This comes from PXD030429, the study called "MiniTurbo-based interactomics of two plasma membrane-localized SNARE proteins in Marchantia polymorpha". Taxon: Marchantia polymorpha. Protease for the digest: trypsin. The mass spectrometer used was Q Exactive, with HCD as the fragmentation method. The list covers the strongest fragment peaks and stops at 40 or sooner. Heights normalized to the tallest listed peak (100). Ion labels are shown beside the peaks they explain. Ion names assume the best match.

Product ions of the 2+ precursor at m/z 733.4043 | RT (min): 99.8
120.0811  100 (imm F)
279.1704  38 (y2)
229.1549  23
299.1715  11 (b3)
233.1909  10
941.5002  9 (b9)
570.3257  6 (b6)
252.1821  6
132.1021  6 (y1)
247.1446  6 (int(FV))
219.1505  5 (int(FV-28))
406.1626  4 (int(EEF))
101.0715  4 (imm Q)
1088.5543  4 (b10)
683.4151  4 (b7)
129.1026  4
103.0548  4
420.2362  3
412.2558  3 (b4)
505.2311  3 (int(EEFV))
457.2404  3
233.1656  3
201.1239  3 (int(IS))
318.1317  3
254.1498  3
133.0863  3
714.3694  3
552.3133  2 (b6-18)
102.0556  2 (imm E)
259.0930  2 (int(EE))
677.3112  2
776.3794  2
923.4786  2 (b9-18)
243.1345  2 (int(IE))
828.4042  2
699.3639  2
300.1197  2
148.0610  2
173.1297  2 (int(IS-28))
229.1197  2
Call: IGQISAIEEFVFL
ID confidence: confident
Close rivals: n/a
Mods: none
Precursor mass error: +5.2 ppm
Cleavages seen: 8 of 12
Species: Marchantia polymorpha